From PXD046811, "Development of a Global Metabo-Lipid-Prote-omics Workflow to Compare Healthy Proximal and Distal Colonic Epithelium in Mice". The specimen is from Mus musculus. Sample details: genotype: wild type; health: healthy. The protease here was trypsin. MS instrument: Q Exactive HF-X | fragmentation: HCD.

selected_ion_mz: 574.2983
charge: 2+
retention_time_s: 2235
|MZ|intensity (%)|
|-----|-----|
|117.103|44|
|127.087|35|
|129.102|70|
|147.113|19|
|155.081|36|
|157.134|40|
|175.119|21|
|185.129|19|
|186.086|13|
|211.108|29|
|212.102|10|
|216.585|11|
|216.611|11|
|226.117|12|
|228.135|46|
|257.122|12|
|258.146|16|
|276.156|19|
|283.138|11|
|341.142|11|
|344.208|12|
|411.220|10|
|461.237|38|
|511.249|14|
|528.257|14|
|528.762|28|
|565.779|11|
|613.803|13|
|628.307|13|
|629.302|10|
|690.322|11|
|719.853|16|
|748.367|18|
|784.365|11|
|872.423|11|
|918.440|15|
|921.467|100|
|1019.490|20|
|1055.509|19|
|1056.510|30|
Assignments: 147.113 y1+ +K; 276.156 y2+ +E; 690.322 y6+; 918.440 y8+ +LD; 1019.490 y9+ +T; 258.146 b5++; 872.423 b8+ +ELD; 129.102 y1-H2O+; 565.779 parent-NH3++
Possible peptides:
- KTLDGELDEK [90%]
Theoretical neutral mass: 1146.5768 Da
Precursor mass error: +4.5 ppm
Intensity explained: 21%
Protein: Laminin subunit beta-1 (Lamb1, P02469)
Location: 1688-1697
Species: Mus musculus
Neutral mass: 1146.582 Da